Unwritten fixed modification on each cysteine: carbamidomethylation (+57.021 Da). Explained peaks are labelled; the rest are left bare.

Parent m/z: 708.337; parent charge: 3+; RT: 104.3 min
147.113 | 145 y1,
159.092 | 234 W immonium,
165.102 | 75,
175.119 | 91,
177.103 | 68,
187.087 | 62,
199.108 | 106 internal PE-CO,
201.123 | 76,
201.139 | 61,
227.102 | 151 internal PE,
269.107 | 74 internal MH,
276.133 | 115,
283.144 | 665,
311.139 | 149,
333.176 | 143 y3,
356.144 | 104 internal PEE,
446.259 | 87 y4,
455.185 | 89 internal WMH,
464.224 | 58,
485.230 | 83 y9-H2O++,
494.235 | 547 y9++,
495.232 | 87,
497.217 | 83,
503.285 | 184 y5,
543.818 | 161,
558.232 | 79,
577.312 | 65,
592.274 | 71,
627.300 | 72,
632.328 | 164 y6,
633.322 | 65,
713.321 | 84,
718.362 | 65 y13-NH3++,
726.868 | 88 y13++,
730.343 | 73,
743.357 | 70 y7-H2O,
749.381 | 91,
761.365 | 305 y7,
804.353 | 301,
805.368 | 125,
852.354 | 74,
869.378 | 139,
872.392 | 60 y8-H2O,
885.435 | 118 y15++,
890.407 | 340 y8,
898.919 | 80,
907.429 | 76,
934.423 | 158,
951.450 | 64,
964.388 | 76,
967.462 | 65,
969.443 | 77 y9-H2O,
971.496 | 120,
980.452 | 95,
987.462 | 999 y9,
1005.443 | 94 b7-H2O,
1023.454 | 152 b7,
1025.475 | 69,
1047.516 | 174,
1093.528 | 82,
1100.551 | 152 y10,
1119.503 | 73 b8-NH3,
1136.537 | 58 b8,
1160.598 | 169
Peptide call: [+43.0058]-FYWMHSKLPEEEGLGEK
Posterior probability: 0.95
PTMs: carbamylation on the N-terminus; Molecular formula: C97H139N23O29S; Calculated mass: 2121.9830 Da; Explained intensity: 53%; Cleavages seen: 11 of 16; From protein: Snurportin-1 (SNUPN, O95149); Location: 205-221; Species: Homo sapiens

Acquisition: The sample comes from Homo sapiens. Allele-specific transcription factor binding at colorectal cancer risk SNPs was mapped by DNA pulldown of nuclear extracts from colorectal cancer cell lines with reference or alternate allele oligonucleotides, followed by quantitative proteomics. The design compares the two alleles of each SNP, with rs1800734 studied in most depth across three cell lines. Experimental condition: strain: LoVo. Cleavage enzyme: trypsin. Fragmentation was carried out by HCD.